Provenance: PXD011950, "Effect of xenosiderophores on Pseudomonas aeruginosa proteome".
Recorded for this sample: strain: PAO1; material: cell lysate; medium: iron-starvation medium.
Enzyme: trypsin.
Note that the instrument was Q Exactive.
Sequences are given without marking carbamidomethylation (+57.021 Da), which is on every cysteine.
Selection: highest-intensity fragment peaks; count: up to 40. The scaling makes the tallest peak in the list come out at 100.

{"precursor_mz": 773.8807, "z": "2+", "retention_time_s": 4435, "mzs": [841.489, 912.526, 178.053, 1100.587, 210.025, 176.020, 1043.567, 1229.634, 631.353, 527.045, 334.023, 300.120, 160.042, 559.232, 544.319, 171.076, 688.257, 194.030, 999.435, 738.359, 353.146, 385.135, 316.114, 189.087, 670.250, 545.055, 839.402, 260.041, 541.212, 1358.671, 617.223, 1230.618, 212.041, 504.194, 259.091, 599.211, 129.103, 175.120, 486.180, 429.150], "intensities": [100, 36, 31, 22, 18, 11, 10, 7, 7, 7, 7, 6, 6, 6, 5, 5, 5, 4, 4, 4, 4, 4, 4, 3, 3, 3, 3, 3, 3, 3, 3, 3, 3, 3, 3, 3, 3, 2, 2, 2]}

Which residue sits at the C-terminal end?
R, arginine.

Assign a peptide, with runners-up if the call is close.
#1 TSEEGMAPLSGAAVAR (prob. 0.99)

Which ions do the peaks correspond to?
171.08: b2-H2O
175.12: y1
189.09: b2
259.09: int. EE
300.12: b3-H2O
316.11: int. EEG
486.18: b5-H2O
504.19: b5
544.32: y6
617.22: b6-H2O
631.35: y7
688.26: b7-H2O
841.49: y9
912.53: y10
1043.57: y11
1100.59: y12
1229.63: y13
1358.67: y14

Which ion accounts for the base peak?
At m/z 841.489: y9, corresponding to the last 9 residues (PLSGAAVAR), charge 1+.

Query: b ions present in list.
b2 and b5.